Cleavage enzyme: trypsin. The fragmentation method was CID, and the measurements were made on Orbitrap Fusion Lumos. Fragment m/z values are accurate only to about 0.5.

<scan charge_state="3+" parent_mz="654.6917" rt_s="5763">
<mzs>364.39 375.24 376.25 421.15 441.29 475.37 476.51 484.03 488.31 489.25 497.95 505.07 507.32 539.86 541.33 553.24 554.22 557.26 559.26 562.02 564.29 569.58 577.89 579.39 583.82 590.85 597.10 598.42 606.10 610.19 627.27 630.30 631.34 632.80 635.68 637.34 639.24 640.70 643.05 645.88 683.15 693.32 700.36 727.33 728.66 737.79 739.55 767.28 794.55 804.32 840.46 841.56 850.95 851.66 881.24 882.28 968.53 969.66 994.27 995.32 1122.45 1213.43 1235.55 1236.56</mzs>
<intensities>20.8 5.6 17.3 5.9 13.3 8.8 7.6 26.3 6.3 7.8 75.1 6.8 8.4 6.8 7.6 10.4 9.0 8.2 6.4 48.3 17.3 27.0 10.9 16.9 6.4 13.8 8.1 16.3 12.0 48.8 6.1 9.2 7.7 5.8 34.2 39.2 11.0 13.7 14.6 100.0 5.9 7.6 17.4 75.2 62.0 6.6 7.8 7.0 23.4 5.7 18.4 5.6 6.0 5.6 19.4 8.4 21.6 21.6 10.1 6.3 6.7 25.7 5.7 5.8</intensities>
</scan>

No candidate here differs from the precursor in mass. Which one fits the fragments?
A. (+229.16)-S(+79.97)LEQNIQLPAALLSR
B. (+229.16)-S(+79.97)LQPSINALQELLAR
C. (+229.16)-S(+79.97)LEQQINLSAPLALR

Answer: A

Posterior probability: 0.99
Fragment matches: 727.33: y7+; 497.95: b6++; 728.66: b11-H2O++; 562.02: b7++; 569.58: b8-H3PO4++; 794.55: b12++; 968.53: y9+; 364.39: y7++; 881.24: b5+; 840.46: y8+; 598.42: y11++; 441.29: b5++; 639.24: b3+; 994.27: b6+; 630.30: y6+; 882.28: b5+ isotope; 693.32: b10-H2O++; 767.28: b4+; 1122.45: b7+; 737.79: b11++; 559.26: y5+; 995.32: b6+ isotope; 488.31: y4+; 850.95: b13++; 1235.55: b8+; 841.56: y8+ isotope; 375.24: y3+